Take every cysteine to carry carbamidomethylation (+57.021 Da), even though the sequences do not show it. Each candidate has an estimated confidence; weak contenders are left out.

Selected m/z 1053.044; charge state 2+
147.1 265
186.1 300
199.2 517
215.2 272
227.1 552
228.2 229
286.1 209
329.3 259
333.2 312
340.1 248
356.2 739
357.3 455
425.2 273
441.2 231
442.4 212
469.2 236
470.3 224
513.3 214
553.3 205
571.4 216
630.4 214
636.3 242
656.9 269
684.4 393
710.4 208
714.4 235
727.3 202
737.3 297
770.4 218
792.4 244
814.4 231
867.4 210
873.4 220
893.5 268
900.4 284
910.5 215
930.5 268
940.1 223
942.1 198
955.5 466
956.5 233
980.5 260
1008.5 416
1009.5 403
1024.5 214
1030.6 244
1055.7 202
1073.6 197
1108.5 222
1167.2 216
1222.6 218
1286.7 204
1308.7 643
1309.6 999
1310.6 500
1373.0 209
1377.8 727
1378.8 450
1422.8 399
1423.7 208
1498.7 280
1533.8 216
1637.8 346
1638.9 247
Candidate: IIEISQISNVDSGLTSDWK [secure, 99%]
Modifications: none
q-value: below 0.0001
Species: Nitrosopumilus maritimus
Neutral mass: 2104.073 Da
Order not shown by the fragments: S5-Q6, S8-V10, S12-L14, T15-D17
Ions assigned:
147.1 265 y1
186.1 300 ?
199.2 517 a2
215.2 272 ?
227.1 552 b2
228.2 229 ?
286.1 209 ?
329.3 259 ?
333.2 312 y2
340.1 248 ?
356.2 739 b3
357.3 455 ?
425.2 273 ?
441.2 231 a4
442.4 212 ?
469.2 236 b4
470.3 224 ?
513.3 214 ?
553.3 205 ?
571.4 216 ?
630.4 214 ?
636.3 242 y5
656.9 269 ?
684.4 393 b6
710.4 208 ?
714.4 235 ?
727.3 202 ?
737.3 297 ?
770.4 218 ?
792.4 244 ?
814.4 231 ?
867.4 210 ?
873.4 220 ?
893.5 268 y8
900.4 284 ?
910.5 215 ?
930.5 268 ?
940.1 223 y17++
942.1 198 ?
955.5 466 ?
956.5 233 ?
980.5 260 b9-H2O
1008.5 416 y9
1009.5 403 ?
1024.5 214 ?
1030.6 244 ?
1055.7 202 ?
1073.6 197 ?
1108.5 222 ?
1167.2 216 ?
1222.6 218 ?
1286.7 204 ?
1308.7 643 y12
1309.6 999 ?
1310.6 500 ?
1373.0 209 ?
1377.8 727 ?
1378.8 450 ?
1422.8 399 ?
1423.7 208 ?
1498.7 280 ?
1533.8 216 ?
1637.8 346 ?
1638.9 247 ?

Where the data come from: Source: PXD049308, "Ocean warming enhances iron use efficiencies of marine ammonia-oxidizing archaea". In terms of species, the sample is from Nitrosopumilus maritimus SCM1. Experimental condition: strain: SCM1; material: whole cells; medium: trace metal clean medium with 1 mM ammonia. For digestion, trypsin was used. Note that the instrument was Orbitrap Fusion. Expect fragment mass errors of up to 0.5 m/z.